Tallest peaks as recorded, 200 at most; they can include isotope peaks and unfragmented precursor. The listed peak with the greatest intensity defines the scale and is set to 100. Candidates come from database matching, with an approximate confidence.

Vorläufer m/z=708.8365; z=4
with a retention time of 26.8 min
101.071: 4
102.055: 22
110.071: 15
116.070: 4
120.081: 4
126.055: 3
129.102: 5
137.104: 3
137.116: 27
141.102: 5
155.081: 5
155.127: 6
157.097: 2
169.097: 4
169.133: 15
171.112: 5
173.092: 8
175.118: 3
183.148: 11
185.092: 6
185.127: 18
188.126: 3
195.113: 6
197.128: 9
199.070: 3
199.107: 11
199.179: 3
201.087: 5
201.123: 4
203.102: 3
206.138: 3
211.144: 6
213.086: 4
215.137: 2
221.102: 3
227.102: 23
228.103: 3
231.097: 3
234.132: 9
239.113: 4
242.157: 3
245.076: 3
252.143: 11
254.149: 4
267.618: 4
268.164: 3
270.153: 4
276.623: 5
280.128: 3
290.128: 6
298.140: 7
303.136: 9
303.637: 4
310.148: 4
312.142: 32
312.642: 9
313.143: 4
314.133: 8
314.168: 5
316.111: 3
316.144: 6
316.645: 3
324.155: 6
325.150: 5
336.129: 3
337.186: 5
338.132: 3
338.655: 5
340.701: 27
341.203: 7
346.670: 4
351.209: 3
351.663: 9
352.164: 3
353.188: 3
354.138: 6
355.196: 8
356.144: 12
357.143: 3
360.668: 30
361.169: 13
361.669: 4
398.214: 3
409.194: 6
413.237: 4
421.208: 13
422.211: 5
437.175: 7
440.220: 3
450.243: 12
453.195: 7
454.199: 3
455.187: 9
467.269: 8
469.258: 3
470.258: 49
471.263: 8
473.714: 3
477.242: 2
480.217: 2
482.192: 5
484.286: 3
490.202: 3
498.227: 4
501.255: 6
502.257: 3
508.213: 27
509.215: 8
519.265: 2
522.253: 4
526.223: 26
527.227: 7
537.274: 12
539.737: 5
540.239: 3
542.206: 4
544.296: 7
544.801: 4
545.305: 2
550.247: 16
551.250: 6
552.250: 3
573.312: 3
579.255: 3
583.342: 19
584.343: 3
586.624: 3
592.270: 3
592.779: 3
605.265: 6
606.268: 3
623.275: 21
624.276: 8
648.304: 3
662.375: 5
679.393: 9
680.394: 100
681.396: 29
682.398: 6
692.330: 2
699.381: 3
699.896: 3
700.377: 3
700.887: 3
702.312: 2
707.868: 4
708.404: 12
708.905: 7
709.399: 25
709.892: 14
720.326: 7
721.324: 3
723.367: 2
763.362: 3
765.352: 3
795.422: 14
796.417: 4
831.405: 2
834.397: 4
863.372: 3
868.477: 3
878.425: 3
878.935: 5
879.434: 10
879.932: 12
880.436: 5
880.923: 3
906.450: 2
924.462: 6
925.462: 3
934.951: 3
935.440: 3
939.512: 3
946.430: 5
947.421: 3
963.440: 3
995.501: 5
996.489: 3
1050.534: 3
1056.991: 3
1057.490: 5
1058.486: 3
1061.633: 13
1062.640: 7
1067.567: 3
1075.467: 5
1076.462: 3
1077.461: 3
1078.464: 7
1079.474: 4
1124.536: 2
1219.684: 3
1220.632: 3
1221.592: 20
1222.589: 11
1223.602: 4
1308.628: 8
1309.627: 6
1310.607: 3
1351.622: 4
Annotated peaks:
y1 +R(+10.01): 185.13
y2 +E: 314.17
y3 +V: 413.24
y4 +G: 470.26
y5 +L: 583.34
y6 +P: 680.39
y6++: 340.70
y7 +D: 795.42
y7++: 398.21
y8 +E: 924.46
y9 +A: 995.50
y10 +E: 1124.54
y11 +P: 1221.59
y12 +S: 1308.63
y16++: 879.43
y16+++: 586.62
b3 +SEH: 354.14
b4 +T: 455.19
b5 +A: 526.22
b6 +P: 623.28
b6++: 312.14
b7 +P: 720.33
b7++: 360.67
b8++ +P: 409.19
b9 +E: 946.43
b9++: 473.71
b10 +E: 1075.47
y8-H2O: 906.45
y17-H2O++: 934.95
y17-NH3++: 935.44
b2-H2O: 199.07
b3-H2O: 336.13
b4-H2O: 437.18
b5-H2O: 508.21
b6-H2O: 605.27
b6-H2O++: 303.14
b7-H2O: 702.31
b7-H2O++: 351.66
a5: 498.23
a7: 692.33
int GV-CO: 129.10
int AP-CO: 141.10
int TA-H2O: 155.08
int GV: 157.10
int AP: 169.10
int LG: 171.11
int TA: 173.09
int PL-CO: 183.15
int SP: 185.09
int PP: 195.11
int PT: 199.11
int EA: 201.09
int PL: 211.14
int DP: 213.09
int HT-H2O: 221.10
int PE: 227.10
int HT: 239.11
int ED: 245.08
int DK(+8.01): 252.14
int PLG: 268.16
int PEA-H2O: 280.13
int PEA: 298.14
int HTA: 310.15
int PTD: 314.13
int AED: 316.11
int PPE: 324.16
int PEE-H2O: 338.13
int TDK(+8.01): 353.19
int PEE: 356.14
int PPPE: 421.21
int TDK(+8.01)S: 440.22
int PTDK(+8.01): 450.24
int PPEE: 453.20
int PTDK(+8.01)S: 537.27
int PEAED: 542.21
int PPPEE: 550.25
E immonium: 102.06
H immonium: 110.07
int PE iso1: 228.10
b6-H2O++ iso1: 303.64
b6++ iso1: 312.64
b6++ iso2: 313.14
y6++ iso1: 341.20
b7-H2O++ iso1: 352.16
b7++ iso1: 361.17
b7++ iso2: 361.67
int PPPE iso1: 422.21
int PPEE iso1: 454.20
y4 iso1: 471.26
b5-H2O iso1: 509.22
b5 iso1: 527.23
int PPPEE iso1: 551.25
int PPPEE iso2: 552.25
y5 iso1: 584.34
b6-H2O iso1: 606.27
b6 iso1: 624.28
y6 iso1: 681.40
y6 iso2: 682.40
b7 iso1: 721.32
y16++ iso1: 879.93
y16++ iso2: 880.44
y8 iso1: 925.46
b10 iso1: 1076.46
b10 iso2: 1077.46
y11 iso1: 1222.59
y11 iso2: 1223.60
y12 iso1: 1309.63
Peptide call: SEHTAPPPEEPTDK(+8.01)SPEAEDPLGVER(+10.01)
P(correct): 0.99
Calculated monoisotopic mass: 2831.3216 Da
Precursor mass error: -1.7 ppm
Matched intensity: 69%
Bond coverage: 20 of 25
Neutral mass: 2831.317 Da
Stretches of unproven order: S1-H3, P11-K14

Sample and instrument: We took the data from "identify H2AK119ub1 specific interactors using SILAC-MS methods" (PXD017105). The sample is from Homo sapiens. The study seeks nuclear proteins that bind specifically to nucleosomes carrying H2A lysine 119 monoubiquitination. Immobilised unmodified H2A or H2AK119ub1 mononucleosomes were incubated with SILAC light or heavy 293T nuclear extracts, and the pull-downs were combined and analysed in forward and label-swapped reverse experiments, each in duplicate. The peptides come from proteins digested with trypsin. Mass spectrometer: Q Exactive. Fragmentation method: HCD.